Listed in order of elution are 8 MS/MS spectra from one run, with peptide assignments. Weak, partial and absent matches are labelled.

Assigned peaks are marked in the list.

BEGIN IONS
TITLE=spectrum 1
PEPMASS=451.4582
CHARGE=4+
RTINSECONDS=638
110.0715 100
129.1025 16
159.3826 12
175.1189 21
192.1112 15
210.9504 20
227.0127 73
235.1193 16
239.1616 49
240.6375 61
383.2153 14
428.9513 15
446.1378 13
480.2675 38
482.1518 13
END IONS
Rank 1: unidentified

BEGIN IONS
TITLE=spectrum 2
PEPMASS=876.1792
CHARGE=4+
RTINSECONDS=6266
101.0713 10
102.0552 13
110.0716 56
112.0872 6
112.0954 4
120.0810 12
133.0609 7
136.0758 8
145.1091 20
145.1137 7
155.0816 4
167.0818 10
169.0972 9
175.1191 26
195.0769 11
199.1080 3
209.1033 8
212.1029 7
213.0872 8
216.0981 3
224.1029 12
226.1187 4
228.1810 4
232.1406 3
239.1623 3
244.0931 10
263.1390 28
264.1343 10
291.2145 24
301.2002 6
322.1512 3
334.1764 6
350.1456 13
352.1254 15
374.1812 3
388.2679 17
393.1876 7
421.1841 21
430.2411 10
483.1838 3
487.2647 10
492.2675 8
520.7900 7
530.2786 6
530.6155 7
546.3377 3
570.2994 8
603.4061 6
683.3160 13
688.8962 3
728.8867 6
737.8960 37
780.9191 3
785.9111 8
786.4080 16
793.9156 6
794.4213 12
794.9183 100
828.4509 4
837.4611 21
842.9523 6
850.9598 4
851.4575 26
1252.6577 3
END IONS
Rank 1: not identified

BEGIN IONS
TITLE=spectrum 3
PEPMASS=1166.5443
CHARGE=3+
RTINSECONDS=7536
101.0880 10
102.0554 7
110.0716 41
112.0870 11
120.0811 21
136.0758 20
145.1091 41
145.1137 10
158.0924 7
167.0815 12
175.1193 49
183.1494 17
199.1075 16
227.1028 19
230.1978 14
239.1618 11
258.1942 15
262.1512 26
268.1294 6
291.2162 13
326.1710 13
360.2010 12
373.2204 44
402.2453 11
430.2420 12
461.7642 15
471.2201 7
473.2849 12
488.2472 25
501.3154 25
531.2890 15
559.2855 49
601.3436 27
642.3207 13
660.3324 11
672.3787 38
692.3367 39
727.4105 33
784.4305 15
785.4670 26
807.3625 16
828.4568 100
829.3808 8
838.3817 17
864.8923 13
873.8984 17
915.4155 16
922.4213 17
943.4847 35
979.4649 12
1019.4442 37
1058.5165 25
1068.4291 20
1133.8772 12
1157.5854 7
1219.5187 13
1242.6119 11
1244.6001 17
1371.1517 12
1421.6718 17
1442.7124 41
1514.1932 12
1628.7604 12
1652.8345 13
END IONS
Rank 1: not identified

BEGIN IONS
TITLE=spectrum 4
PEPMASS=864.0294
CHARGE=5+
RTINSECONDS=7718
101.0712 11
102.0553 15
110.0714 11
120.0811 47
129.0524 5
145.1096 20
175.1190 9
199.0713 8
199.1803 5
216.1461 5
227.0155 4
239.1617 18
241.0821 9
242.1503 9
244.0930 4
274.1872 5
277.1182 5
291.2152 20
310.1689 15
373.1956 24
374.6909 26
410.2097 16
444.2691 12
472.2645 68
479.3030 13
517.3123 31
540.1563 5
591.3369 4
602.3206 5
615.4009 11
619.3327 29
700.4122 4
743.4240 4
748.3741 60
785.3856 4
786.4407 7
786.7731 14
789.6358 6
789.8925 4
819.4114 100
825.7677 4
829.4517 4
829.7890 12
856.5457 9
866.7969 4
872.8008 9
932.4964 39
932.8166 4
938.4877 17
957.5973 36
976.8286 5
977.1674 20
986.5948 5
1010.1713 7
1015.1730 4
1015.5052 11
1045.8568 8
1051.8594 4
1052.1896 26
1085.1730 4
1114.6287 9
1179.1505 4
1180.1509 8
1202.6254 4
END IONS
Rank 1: no peptide assigned

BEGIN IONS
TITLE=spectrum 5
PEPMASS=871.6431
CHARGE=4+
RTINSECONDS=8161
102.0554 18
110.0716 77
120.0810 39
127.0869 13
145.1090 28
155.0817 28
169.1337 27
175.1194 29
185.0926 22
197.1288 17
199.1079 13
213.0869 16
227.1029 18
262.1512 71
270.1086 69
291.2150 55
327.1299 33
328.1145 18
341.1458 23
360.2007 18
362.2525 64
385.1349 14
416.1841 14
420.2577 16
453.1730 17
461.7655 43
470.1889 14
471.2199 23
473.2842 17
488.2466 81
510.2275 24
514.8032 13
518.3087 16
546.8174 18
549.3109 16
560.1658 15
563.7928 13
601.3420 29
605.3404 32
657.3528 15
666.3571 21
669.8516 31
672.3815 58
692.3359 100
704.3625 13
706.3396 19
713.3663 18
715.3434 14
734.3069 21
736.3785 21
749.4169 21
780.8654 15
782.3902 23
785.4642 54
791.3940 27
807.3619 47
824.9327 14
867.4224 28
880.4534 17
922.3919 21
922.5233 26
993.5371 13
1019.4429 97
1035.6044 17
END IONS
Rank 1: no reliable match

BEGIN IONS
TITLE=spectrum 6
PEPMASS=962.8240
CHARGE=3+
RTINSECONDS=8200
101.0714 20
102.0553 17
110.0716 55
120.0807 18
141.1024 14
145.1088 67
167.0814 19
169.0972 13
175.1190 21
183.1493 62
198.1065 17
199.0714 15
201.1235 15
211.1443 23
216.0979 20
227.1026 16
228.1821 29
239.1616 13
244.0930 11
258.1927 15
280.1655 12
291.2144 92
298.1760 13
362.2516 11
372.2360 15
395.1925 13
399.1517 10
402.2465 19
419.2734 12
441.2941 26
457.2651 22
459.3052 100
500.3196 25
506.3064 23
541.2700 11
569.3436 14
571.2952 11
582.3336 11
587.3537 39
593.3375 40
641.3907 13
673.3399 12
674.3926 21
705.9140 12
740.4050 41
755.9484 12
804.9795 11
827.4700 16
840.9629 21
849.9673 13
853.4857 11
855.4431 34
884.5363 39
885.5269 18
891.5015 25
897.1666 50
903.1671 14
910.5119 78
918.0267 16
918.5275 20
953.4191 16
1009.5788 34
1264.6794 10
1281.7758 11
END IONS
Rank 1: no peptide assigned

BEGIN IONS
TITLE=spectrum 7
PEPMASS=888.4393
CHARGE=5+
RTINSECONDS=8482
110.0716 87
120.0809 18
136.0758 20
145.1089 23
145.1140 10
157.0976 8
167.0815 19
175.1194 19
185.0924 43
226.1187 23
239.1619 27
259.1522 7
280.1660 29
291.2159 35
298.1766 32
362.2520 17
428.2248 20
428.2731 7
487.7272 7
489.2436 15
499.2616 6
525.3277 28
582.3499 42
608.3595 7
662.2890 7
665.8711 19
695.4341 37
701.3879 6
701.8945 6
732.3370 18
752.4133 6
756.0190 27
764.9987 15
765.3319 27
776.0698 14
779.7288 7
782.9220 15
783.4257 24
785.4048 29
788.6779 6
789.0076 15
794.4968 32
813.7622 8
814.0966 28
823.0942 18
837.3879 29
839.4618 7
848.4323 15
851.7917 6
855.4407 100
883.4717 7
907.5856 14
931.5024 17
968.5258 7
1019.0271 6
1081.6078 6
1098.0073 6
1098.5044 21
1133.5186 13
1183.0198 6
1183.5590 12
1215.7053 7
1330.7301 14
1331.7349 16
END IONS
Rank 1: no confident match

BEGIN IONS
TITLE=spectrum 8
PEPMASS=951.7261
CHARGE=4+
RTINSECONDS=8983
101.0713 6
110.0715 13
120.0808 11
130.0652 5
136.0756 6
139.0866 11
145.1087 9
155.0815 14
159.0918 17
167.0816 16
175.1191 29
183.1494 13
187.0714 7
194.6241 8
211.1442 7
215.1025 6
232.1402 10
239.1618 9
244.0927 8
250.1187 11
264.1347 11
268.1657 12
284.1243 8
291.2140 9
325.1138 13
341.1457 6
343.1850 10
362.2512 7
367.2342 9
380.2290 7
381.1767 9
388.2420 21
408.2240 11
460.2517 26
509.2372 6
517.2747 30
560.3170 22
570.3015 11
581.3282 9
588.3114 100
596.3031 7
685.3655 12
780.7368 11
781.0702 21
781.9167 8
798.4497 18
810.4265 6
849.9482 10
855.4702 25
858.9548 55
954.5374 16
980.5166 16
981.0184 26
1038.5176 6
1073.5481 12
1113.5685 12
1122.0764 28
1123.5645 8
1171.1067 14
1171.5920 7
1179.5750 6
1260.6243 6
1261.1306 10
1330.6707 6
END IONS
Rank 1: unknown

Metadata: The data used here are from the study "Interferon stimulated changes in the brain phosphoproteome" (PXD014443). The sample was obtained from Mus musculus. Conditions of this sample: material: primary astrocytes; extract: singly phosphorylated peptides; fraction: 2. Proteolysis: trypsin. Note that the instrument was Q Exactive.